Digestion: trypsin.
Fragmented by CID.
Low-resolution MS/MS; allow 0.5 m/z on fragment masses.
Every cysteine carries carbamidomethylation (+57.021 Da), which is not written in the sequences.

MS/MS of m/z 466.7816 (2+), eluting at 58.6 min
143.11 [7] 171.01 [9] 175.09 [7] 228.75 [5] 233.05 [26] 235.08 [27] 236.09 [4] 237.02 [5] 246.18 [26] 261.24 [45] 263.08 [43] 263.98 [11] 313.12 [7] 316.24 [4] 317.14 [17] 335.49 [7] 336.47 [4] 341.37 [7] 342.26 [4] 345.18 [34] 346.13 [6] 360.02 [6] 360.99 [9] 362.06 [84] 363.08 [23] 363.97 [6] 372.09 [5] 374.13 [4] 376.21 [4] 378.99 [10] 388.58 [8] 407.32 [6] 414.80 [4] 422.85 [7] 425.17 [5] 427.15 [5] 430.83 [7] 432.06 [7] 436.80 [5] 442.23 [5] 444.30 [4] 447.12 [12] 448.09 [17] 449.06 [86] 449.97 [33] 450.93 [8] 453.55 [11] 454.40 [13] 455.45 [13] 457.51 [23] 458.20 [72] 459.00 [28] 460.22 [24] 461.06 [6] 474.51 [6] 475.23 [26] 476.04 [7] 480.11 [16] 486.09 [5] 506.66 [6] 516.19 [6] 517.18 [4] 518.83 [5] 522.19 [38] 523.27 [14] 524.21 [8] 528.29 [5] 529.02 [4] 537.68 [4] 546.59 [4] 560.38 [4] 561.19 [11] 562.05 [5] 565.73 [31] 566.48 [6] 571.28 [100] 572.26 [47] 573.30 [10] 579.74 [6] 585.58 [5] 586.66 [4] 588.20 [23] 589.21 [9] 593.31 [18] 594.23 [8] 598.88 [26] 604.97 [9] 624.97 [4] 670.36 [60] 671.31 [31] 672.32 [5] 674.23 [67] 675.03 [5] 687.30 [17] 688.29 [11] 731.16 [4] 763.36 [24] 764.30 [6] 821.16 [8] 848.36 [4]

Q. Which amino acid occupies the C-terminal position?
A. R (arginine).

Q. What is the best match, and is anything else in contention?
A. DFVILVAR
Certainty: 99%

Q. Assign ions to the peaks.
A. 175.09 is y1; 246.18 is y2; 345.18 is y3; 458.20 is y4; 571.28 is y5; 670.36 is y6; 263.08 is b2; 362.06 is b3; 475.23 is b4; 588.20 is b5; 687.30 is b6; 235.08 is a2; 447.12 is a4; 363.08 is b3 isotope; 459.00 is y4 isotope; 476.04 is b4 isotope; 572.26 is y5 isotope; 589.21 is b5 isotope; 671.31 is y6 isotope

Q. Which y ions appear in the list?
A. y1, y2, y3, y4, y5 and y6.

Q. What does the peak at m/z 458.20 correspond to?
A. Identity of m/z 458.20: y4 - the last 4 residues (LVAR), charge 1+.